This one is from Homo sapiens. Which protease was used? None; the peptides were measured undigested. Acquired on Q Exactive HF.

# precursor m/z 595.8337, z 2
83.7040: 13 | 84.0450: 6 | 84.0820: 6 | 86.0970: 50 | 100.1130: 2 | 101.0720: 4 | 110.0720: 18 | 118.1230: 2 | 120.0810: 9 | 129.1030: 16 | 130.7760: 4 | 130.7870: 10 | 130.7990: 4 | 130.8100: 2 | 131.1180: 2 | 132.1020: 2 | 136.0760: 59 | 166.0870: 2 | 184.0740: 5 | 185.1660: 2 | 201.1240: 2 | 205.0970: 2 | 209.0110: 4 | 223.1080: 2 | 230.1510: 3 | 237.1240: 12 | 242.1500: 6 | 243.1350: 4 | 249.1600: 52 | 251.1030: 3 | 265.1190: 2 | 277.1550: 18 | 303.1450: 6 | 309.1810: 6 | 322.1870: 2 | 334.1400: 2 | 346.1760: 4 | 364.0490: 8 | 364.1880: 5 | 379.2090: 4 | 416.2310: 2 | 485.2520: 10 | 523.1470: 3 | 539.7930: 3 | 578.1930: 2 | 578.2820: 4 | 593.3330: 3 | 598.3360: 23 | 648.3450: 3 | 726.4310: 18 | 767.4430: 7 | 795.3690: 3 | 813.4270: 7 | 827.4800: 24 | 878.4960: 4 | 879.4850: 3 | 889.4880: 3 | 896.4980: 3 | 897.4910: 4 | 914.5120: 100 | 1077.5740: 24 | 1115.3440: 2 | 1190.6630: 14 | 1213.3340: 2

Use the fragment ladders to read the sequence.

In neutral form, the 2+ precursor at m/z 595.8337 has a mass of 1189.653 Da.

y ladder from the C-terminus, baseline water + proton = 19.018:
y1 166.0870: +147.0692 = F
y2 322.1870: +156.1000 = R
y3 485.2520: +163.0650 = Y
y4 598.3360: +113.0840 = L/I
y5 726.4310: +128.0950 = K
y6 827.4800: +101.0490 = T
y7 914.5120: +87.0320 = S
y8 1077.5740: +163.0620 = Y
Intact peptide (MH+) less the final y ion: 113.09 = L/I

For the b series, read from the N-terminus and start from a proton (1.007):
b2 277.1550: +276.1477 = a gap, perhaps L/I + Y
b3 364.1880: +87.0330 = S
b5 593.3330: +229.1450 = a gap, perhaps K + T

It matches IYSTKLYRF, which is 1189.650 Da by calculation. The ladders do not distinguish L from I.

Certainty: 99%
Identified fragments:
y7+: 914.5120
immonium Y: 136.0760
a2+: 249.1600
immonium L/I: 86.0970
y8+: 1077.5740
y6+: 827.4800
y4+: 598.3360
y5+: 726.4310
b2+: 277.1550
precursor+: 1190.6630
y3+: 485.2520
immonium F: 120.0810
immonium K-NH3: 84.0820
b3+: 364.1880
b3-H2O+: 346.1760
y7-NH3+: 897.4910
y7-H2O+: 896.4980
internal YS: 251.1030
internal TK: 230.1510
b5+: 593.3330
y1+: 166.0870
internal YS-CO: 223.1080
y2+: 322.1870